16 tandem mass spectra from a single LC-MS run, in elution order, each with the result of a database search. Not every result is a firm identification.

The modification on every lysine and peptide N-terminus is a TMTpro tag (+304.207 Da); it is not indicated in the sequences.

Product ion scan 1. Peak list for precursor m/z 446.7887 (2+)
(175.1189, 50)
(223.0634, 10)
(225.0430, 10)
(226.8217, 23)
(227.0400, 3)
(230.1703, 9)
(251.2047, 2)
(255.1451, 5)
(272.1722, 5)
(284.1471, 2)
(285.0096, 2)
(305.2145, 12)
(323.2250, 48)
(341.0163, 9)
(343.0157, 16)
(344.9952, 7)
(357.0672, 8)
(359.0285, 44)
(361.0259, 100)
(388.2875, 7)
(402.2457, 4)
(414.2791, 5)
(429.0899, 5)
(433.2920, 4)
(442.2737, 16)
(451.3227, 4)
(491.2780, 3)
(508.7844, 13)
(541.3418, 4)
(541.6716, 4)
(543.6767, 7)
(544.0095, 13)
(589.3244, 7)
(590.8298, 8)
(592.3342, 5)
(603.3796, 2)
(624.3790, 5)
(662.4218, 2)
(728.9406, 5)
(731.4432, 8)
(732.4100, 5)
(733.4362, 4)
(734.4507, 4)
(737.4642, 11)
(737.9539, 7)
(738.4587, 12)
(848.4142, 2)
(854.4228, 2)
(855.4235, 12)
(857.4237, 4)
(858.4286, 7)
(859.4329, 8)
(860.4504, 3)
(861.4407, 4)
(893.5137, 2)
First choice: not identified
Measured neutral mass: 891.563 Da

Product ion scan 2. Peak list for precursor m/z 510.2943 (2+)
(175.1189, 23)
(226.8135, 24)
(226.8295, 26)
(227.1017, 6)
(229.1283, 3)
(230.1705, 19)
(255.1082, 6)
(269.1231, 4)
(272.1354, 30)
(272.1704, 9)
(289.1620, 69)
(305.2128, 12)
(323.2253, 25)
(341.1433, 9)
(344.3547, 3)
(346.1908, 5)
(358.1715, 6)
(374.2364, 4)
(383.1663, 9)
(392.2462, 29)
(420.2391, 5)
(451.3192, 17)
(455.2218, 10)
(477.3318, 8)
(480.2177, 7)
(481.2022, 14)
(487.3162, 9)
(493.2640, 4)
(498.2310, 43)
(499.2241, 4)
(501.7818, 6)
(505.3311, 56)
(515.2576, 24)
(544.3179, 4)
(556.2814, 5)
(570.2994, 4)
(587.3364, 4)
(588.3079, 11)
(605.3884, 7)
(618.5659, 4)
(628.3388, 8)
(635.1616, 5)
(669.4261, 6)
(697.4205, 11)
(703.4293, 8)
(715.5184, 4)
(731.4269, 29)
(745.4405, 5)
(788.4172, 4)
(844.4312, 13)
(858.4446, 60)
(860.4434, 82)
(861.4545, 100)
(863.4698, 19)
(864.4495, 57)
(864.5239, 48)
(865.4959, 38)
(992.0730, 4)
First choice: SIEGGPR
Confidence: 45%
Measured neutral mass: 1018.574 Da
Assignments:
y1: 175.12
y2: 272.17
whole tag: 305.21
internal-EGGP: 341.14
b1: 392.25
a2: 477.33
b2-H2O: 487.32
y5-NH3: 498.23
parent-NH3++: 501.78
b2: 505.33
y5: 515.26
y6: 628.34

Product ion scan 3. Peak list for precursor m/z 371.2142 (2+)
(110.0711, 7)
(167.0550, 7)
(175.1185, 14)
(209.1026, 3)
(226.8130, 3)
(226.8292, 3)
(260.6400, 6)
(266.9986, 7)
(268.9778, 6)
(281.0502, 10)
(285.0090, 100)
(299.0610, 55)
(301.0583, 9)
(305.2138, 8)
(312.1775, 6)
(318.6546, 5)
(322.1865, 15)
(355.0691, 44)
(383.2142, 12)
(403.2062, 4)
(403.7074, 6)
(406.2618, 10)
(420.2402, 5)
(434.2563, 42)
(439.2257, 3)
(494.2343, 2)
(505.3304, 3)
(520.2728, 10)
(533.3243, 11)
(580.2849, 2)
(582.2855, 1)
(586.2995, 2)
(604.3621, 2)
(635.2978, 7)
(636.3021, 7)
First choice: none found
Measured neutral mass: 740.414 Da

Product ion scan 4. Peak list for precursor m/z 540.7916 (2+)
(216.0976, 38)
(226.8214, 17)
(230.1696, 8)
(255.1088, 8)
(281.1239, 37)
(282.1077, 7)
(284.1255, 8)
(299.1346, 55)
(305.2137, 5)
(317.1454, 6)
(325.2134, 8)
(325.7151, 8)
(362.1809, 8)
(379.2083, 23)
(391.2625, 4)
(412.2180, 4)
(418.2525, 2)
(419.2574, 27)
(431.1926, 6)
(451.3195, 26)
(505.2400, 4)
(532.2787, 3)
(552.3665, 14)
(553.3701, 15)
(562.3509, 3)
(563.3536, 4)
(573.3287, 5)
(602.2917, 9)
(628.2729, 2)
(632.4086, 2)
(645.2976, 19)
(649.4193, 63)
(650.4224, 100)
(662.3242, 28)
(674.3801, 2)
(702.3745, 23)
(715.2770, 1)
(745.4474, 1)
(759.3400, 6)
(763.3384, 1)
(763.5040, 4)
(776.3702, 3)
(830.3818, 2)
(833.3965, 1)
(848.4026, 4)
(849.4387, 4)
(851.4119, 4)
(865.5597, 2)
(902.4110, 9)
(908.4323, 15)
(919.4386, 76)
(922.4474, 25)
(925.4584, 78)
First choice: NPGEFGR
Confidence: 35%
Measured neutral mass: 1079.569 Da
Assignments:
whole tag: 305.21
y3-NH3: 362.18
y3: 379.21
a1: 391.26
b1: 419.26
parent-NH3++: 532.28
b3: 573.33
y6-NH3: 645.30
y6: 662.32
a4: 674.38
b4: 702.37
b5: 849.44

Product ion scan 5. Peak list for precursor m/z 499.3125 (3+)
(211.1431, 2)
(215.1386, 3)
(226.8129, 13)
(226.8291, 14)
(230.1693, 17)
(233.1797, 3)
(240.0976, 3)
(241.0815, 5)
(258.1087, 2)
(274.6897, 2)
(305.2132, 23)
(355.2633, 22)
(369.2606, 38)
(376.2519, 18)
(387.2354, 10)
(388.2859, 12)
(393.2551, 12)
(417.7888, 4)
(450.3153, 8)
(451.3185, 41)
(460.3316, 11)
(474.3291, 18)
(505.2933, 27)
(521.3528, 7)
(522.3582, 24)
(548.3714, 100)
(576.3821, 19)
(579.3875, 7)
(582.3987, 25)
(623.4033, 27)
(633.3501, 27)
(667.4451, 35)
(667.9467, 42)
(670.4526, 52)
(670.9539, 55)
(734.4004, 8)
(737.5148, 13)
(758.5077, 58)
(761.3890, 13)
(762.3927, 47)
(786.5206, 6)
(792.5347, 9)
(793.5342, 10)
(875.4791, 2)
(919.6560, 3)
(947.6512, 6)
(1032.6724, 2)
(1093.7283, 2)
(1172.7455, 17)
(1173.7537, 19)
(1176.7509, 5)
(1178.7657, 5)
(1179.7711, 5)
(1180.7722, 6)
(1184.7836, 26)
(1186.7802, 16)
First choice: none found
Measured neutral mass: 1494.916 Da

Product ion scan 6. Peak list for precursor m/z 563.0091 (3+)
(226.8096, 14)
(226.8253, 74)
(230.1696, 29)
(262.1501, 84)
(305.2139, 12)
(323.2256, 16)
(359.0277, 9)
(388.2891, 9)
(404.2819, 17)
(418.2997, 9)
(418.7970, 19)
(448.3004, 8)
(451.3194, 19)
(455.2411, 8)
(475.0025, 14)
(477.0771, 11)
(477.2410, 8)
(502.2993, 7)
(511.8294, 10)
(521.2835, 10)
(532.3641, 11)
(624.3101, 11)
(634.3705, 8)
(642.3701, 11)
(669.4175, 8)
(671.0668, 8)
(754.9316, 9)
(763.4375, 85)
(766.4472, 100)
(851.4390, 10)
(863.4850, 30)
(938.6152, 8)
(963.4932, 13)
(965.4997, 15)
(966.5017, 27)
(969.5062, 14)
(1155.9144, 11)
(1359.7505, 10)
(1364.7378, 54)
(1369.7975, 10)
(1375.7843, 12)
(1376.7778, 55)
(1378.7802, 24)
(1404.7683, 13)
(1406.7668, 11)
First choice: VKVQFNSTR
Confidence: 60%
Measured neutral mass: 1686.005 Da
Assignments:
whole tag: 305.21
b1: 404.28
b2++: 418.80
y4: 477.24
b4++: 532.36
y5: 624.31
y8++: 642.37
y7: 851.44

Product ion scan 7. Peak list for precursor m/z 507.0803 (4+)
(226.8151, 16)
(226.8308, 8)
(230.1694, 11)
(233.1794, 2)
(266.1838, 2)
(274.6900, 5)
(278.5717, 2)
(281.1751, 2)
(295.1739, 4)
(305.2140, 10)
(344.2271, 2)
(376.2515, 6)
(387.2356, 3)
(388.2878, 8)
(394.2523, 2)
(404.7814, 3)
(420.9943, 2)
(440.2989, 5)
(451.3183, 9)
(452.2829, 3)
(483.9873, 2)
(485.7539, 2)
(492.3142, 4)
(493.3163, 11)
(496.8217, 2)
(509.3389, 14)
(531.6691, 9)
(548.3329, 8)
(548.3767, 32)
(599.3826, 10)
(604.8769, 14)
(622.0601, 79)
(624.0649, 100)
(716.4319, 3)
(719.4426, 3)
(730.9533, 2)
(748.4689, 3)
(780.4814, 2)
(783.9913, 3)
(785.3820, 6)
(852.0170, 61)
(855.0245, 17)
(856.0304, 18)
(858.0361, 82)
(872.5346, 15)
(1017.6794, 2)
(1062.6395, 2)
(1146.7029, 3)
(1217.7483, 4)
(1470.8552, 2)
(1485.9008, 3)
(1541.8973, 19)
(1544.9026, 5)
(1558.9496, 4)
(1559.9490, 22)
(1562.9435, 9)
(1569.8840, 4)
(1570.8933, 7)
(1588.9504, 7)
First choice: AKAESLLRPK
Confidence: 99%
Modified residues: only the fixed ones | Molecular formula: C73[13C]21H164N18[15N]6O23 | Calculated mass: 2024.2928 Da | Measured neutral mass: 2024.292 Da
Assignments:
y2++: 274.69
whole tag: 305.21
y3-NH3++: 344.23
b1: 376.25
b2++: 404.78
b3++: 440.30
y1: 451.32
b8+++: 493.32
y6++: 509.34
b5++: 548.33
y2: 548.38
b6++: 604.88
b8-NH3++: 730.95
y6: 1017.68
y7: 1146.70
y8: 1217.75

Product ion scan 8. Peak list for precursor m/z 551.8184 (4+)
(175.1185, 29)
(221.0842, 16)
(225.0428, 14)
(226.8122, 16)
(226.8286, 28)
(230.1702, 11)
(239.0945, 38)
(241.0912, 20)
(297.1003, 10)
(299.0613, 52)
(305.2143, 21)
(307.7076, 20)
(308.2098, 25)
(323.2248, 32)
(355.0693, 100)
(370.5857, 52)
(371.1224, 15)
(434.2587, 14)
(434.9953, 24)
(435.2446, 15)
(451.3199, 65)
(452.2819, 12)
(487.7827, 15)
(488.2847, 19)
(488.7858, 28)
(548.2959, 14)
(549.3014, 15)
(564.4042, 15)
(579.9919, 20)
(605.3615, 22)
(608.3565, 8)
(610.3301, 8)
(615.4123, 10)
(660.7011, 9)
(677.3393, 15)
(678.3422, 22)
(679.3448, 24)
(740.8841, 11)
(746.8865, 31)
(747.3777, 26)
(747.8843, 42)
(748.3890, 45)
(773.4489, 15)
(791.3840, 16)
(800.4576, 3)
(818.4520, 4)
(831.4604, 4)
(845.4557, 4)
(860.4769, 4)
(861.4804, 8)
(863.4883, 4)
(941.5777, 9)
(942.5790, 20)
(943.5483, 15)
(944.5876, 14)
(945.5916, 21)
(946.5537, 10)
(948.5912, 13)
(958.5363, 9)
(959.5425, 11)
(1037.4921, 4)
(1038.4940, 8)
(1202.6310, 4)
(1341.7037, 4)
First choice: unidentified
Measured neutral mass: 2203.244 Da

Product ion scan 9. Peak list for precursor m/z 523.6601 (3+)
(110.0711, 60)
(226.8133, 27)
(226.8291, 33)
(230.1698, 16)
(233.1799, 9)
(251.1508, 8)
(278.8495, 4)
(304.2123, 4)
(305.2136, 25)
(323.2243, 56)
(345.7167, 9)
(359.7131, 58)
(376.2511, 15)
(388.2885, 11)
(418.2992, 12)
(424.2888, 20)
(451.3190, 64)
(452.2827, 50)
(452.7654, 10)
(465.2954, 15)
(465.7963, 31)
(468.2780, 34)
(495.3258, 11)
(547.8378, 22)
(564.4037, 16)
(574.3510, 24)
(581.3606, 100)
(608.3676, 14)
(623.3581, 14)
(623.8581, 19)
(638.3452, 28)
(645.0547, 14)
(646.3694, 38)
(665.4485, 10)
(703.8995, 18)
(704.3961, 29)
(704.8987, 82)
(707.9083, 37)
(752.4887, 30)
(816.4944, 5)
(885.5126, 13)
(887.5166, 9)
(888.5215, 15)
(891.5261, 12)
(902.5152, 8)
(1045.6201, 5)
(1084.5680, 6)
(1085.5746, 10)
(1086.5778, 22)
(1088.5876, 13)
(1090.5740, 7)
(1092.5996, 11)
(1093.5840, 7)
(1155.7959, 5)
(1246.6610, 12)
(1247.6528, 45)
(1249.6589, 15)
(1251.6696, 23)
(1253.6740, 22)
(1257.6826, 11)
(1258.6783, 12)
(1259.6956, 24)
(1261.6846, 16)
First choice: YLHVSTIK
Confidence: 95%
Modified residues: only the fixed ones | Molecular formula: C61[13C]14H123N13[15N]4O18 | Calculated mass: 1567.9583 Da | Measured neutral mass: 1567.958 Da
Assignments:
H immonium: 110.07
whole tag: 305.21
b3++: 359.71
y1: 451.32
b5++: 452.77
b1: 468.28
y2: 564.40
b2: 581.36
y3: 665.45
y4: 752.49

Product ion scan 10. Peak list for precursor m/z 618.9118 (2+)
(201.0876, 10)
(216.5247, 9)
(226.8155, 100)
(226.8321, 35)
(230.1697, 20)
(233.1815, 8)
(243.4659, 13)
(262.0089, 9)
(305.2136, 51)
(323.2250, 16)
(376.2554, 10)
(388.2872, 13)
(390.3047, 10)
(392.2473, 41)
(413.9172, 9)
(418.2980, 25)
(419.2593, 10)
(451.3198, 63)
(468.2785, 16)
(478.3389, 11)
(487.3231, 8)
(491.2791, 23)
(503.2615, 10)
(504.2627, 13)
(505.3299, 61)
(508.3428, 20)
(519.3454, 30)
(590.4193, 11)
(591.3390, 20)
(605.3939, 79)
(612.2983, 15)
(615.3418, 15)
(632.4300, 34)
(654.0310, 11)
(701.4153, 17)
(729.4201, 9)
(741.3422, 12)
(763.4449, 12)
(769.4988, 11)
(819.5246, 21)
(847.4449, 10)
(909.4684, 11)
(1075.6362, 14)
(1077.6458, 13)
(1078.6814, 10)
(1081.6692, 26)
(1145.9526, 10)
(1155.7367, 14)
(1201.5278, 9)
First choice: not identified
Measured neutral mass: 1235.809 Da

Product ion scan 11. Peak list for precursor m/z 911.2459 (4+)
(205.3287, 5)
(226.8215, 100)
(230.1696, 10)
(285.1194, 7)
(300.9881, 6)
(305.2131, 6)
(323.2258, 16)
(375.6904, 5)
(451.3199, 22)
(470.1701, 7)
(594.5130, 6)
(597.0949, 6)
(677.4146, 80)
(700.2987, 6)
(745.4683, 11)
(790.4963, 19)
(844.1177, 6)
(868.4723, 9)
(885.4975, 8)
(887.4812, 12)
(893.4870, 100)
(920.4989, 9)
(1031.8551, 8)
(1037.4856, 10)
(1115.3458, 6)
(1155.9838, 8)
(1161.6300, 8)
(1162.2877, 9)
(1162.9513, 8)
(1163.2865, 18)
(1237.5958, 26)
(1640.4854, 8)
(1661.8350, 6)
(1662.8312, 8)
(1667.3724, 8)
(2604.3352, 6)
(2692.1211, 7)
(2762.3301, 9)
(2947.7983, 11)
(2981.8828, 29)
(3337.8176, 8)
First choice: none found
Measured neutral mass: 3640.954 Da

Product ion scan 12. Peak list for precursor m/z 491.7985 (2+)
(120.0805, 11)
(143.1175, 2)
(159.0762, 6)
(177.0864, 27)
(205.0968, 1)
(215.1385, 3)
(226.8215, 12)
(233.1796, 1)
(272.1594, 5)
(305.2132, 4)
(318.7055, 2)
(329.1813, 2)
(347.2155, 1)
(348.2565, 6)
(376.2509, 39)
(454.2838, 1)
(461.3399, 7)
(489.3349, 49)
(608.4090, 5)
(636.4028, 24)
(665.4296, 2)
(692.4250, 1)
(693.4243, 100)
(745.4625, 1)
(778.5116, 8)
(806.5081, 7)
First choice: AIFGITG
Confidence: 80%
Measured neutral mass: 981.582 Da
Assignments:
F immonium: 120.08
y2-H2O: 159.08
y2: 177.09
internal-FG: 205.10
internal-IT: 215.14
y3-H2O: 272.16
whole tag: 305.21
y4-H2O: 329.18
a1: 348.26
b1: 376.25
a2: 461.34
b2: 489.33
a3: 608.41
b3: 636.40
a4: 665.43
b4: 693.42
a5: 778.51
b5: 806.51

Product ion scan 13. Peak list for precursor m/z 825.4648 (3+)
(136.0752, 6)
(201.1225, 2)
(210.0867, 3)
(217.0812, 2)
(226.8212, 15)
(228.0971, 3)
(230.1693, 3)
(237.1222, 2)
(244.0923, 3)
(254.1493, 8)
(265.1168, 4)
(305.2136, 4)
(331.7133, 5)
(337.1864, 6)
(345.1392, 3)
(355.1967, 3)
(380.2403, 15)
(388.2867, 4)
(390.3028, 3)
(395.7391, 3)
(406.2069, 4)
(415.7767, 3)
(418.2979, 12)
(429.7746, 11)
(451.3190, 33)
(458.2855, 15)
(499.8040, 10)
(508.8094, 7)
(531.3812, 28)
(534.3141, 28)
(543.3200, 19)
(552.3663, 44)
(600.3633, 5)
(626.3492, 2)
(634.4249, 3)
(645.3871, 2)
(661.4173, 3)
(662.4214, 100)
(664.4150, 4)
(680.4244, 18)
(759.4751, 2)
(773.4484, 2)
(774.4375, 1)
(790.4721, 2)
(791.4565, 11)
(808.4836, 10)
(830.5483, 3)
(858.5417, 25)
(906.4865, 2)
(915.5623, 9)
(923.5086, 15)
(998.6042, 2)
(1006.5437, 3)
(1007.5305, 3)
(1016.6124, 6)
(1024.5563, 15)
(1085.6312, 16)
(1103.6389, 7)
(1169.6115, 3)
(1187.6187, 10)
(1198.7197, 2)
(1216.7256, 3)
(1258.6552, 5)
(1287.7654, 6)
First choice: LIMPVGTSLAYTDQQTK
Confidence: 99%
Modified residues: only the fixed ones | Molecular formula: C98[13C]14H186N22[15N]4O33S | Calculated mass: 2473.3747 Da | Measured neutral mass: 2473.373 Da
Assignments:
Y immonium: 136.08
internal-SL: 201.12
internal-TD: 217.08
internal-YT-CO: 237.12
internal-DQ: 244.09
internal-PVG: 254.15
internal-YT: 265.12
whole tag: 305.21
y3-H2O++: 331.71
internal-TDQ: 345.14
internal-PVGT: 355.20
a1: 390.30
y4-H2O++: 395.74
b1: 418.30
y1: 451.32
b2: 531.38
y2: 552.37
a3: 634.42
b3: 662.42
y3: 680.42
b4: 759.48
y4-H2O: 790.47
y4-NH3: 791.46
y4: 808.48
a5: 830.55
b5: 858.54
y5-NH3: 906.49
b6: 915.56
y5: 923.51
b7-H2O: 998.60
y6-H2O: 1006.54
y6-NH3: 1007.53
b7: 1016.61
y6: 1024.56
b8-H2O: 1085.63
b8: 1103.64
y7-H2O: 1169.61
y7: 1187.62
b9-H2O: 1198.72
b9: 1216.73
y8: 1258.66
b10: 1287.77

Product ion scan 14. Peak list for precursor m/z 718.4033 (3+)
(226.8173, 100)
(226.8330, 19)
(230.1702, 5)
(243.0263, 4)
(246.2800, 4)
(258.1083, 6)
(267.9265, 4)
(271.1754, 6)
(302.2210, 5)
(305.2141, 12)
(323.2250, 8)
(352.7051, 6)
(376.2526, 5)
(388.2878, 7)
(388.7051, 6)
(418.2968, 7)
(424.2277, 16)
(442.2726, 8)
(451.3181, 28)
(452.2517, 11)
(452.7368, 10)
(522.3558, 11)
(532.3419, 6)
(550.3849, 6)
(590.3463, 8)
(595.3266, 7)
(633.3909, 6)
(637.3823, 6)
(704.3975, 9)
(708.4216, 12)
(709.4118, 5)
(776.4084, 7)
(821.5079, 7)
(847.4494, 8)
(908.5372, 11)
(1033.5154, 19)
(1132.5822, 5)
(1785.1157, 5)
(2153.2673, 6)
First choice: none found
Measured neutral mass: 2152.188 Da

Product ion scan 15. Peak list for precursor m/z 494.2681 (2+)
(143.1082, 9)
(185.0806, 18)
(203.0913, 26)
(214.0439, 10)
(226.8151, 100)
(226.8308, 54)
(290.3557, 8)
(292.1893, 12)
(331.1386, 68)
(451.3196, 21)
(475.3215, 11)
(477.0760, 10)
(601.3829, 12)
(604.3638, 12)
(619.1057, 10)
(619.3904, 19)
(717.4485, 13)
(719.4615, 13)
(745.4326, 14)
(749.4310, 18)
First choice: unknown
Measured neutral mass: 986.522 Da

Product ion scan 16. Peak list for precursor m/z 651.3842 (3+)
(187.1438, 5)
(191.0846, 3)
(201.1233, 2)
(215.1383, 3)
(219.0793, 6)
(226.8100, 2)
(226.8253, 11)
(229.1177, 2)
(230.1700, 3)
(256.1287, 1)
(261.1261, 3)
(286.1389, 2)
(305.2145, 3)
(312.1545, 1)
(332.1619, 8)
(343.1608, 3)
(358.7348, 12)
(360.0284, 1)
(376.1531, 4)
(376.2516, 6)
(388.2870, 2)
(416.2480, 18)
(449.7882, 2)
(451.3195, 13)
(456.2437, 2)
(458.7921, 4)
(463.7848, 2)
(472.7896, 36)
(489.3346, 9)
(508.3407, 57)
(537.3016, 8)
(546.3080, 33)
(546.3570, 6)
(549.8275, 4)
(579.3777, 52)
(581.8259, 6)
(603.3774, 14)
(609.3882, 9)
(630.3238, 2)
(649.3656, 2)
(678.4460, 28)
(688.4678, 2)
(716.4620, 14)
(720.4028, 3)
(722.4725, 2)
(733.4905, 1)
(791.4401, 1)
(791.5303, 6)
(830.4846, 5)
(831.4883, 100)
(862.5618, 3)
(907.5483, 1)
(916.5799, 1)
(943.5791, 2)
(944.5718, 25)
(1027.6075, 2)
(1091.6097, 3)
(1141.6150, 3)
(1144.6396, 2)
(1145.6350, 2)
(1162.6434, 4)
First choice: no confident match
Measured neutral mass: 1951.131 Da
Some peaks fit a peptide that may have been co-isolated: ALGGLDIM(ox)ALVAGK (3+), giving y1 451.32, b2 489.33, y2 508.34, b3 546.36, y3 579.38, b4 603.38, y4 678.45, b5 716.46, y5 791.53, b6 831.49, b7 944.57, b8 1091.61, b9 1162.64

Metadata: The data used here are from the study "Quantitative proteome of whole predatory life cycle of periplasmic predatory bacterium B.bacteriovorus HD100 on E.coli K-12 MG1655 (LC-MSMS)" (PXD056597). The sample was prepared from Bdellovibrio bacteriovorus HD100. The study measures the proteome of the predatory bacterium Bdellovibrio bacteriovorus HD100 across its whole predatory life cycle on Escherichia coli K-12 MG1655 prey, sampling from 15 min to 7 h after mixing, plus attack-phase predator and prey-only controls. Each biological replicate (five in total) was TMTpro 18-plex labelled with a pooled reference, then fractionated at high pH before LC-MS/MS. Experimental condition: strain: HD100 and K-12 MG1655; material: cell pellet; genotype: wild type; medium: Ca/HEPES buffer. Enzymatic digestion was performed using trypsin. These spectra were measured on Orbitrap Fusion Lumos.